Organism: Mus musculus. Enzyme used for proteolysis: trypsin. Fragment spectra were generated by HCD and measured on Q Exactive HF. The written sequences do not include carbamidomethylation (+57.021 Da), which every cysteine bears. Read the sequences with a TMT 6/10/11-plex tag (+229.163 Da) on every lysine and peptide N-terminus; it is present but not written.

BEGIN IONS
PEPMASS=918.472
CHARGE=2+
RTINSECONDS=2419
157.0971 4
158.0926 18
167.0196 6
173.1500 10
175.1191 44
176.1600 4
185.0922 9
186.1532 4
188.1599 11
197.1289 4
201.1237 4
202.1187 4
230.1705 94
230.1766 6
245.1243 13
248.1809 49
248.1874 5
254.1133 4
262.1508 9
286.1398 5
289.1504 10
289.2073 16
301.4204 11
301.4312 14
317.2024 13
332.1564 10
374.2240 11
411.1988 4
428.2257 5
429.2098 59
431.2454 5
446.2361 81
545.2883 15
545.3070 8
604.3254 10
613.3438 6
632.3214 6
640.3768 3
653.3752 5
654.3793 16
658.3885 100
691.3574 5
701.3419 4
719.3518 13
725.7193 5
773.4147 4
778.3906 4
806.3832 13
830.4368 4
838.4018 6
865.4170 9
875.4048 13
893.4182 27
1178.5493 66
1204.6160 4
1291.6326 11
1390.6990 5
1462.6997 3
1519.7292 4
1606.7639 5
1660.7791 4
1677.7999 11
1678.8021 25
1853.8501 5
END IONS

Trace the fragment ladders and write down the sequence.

Precursor m/z = 918.472, charge = 2+, neutral mass = 1834.929 Da.

y-ion ladder, read starting at the C-terminus, from H2O plus a proton (19.018):
y1 175.1191: +156.1013 = R
y2 262.1508: +87.0317 = S
y4 446.2361: +184.0853 = perhaps P + S (order unknown)
y5 545.3070: +99.0709 = V
y6 658.3885: +113.0815 = L/I
y7 773.4147: +115.0262 = D
y8 830.4368: +57.0221 = G
y 1204.6160: +374.1792 = an unassigned stretch
y 1519.7292: +315.1132 = perhaps E + W (order unknown)
How far from the last y ion to MH+? 316.21 = S with the terminal +229.16

b ladder as read from the N-terminus, with a proton (1.007) as the base:
b1 317.2024: +316.1951 = S with the terminal +229.16
b2 374.2240: +57.0216 = G
b3 431.2454: +57.0214 = G
b4 545.2883: +114.0429 = N
b5 632.3214: +87.0331 = S
b6 719.3518: +87.0304 = S
b7 806.3832: +87.0314 = S
b8 893.4182: +87.0350 = S
b 1178.5493: +285.1311 = perhaps E + R, or V + W (order unknown)
b 1291.6326: +113.0833 = L/I
b 1390.6990: +99.0664 = V

Given the precursor mass, the b ion at 893.4182 and the y ion at 830.4368 break bonds that are 113.09 apart: L/I

The steps fix SGGNSSSSLGDLV(184.0853 Da)SR, where a mass stands for residues that they leave open. Leu and Ile weigh the same, so both are written L.

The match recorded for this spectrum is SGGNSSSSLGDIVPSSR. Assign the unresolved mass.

Gap 184.0853 -> PS (184.085)
Total: 1834.922 Da calculated, 1834.929 Da from the precursor.

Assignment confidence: high
Fragment ions: PS-28 internal (157.10); y1-17 (158.09); y1 (175.12); PS internal (185.09); VP internal (197.13); SL internal (201.12); cleaved tag (230.17); y2-17 (245.12); y2 (262.15); LGD internal (286.14); a1 (289.21); b1 (317.20); y3-17 (332.16); b2 (374.22); y4-18 (428.23); y4-17 (429.21); b3 (431.25); y4 (446.24); b4 (545.29); y5 (545.31); a5 (604.33); b5 (632.32); y6-18 (640.38); y6 (658.39); a6 (691.36); b6-18 (701.34); b6 (719.35); y7 (773.41); a7 (778.39); b7 (806.38); y8 (830.44); a8 (865.42); b8-18 (875.40); b8 (893.42); b11 (1178.55); y12 (1204.62); b12 (1291.63); b13 (1390.70); y16 (1519.73)